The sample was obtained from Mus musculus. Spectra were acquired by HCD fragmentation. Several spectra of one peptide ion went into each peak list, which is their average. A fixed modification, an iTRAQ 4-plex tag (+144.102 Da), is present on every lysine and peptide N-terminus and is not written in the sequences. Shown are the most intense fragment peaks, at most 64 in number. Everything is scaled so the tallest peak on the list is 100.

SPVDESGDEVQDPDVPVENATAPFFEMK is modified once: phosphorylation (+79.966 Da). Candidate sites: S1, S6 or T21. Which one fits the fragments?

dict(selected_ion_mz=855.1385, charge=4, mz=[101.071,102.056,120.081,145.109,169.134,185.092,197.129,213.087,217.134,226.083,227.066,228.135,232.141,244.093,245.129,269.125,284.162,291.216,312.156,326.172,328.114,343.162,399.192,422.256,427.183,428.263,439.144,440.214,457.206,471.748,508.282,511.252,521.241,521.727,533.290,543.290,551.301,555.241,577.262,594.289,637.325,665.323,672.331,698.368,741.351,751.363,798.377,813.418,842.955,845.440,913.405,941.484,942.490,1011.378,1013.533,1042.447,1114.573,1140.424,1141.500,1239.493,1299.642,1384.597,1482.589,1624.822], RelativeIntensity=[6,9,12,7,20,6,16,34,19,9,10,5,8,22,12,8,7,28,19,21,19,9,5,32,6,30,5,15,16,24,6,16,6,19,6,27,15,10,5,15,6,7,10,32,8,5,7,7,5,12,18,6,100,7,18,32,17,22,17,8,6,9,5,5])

Modification site S6, peptide SPVDES(ph)GDEVQDPDVPVENATAPFFEMK. S6 accounts for b3 at 428.263, b4 at 543.290 and b5 at 672.331, which S1 cannot do. What is seen for y8 at 1114.573, b9 at 1140.424 and b10 at 1239.493 fits S6 and does not fit T21.

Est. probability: 0.99
Fragment annotation: 291.216 is y1, 422.256 is y2, 551.301 is y3, 698.368 is y4, 845.440 is y5, 942.490 is y6, 471.748 is y6^2, 1013.533 is y7, 1114.573 is y8, 1624.822 is y13, 232.141 is b1, 428.263 is b3, 543.290 is b4, 672.331 is b5, 1011.378 is b8, 1140.424 is b9, 1239.493 is b10, 1482.589 is b12, 533.290 is y3-H2O, 741.351 is b6-H3PO4, 798.377 is b7-H3PO4, 913.405 is b8-H3PO4, 1042.447 is b9-H3PO4, 1384.597 is b12-H3PO4, 169.134 is PV-CO internal, 185.092 is DP-CO internal, 197.129 is PV internal, 213.087 is DP internal, 217.134 is PF-CO internal, 228.135 is VQ internal, 244.093 is QD internal, 245.129 is PF internal, 312.156 is PVD internal, 326.172 is PVE internal, 328.114 is DPD internal, 343.162 is VQD internal, 427.183 is DPDV internal, 440.214 is VQDP internal, 508.282 is PDVPV internal, 511.252 is PVENA internal, 521.241 is PFFE internal, 637.325 is PDVPVE internal, 101.071 is imm. Q, 102.056 is imm. E, 120.081 is imm. F, 145.109 is tag ion